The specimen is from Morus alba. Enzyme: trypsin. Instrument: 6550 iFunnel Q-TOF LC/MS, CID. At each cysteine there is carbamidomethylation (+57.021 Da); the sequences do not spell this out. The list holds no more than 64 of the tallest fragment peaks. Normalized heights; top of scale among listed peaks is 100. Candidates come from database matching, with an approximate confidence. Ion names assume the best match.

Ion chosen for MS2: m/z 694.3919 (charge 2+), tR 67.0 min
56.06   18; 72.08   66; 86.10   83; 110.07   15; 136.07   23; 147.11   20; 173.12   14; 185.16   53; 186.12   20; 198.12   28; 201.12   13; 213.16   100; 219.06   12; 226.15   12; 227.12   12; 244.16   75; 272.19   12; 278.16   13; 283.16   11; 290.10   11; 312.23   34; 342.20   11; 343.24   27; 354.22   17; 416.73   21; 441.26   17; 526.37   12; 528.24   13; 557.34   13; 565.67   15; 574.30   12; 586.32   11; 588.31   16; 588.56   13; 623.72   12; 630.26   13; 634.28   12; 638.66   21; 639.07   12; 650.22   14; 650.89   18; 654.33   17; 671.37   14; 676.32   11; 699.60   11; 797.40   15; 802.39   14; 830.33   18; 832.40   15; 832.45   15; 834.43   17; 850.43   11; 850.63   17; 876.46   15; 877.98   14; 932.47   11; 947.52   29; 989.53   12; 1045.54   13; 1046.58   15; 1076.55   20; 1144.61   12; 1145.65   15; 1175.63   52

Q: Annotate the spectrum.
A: 147.11 (y1 +K), 244.16 (y2 +P), 343.24 (y3 +V), 671.37 (y6 +NDV), 834.43 (y7 +Y), 947.52 (y8 +L), 1076.55 (y9 +E), 1175.63 (y10 +V), 588.31 (y10 2+), 213.16 (b2 +IV), 312.23 (b3 +V), 441.26 (b4 +E), 1045.54 (b9), 1144.61 (b10 +V), 654.33 (y6-NH3), 185.16 (a2), 342.20 (int VEL), 72.08 (imm V), 86.10 (imm L/I)

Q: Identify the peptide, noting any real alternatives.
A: IVVELYNDVVPK
Match confidence: high

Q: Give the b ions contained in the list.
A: b2, b3, b4, b9 and b10.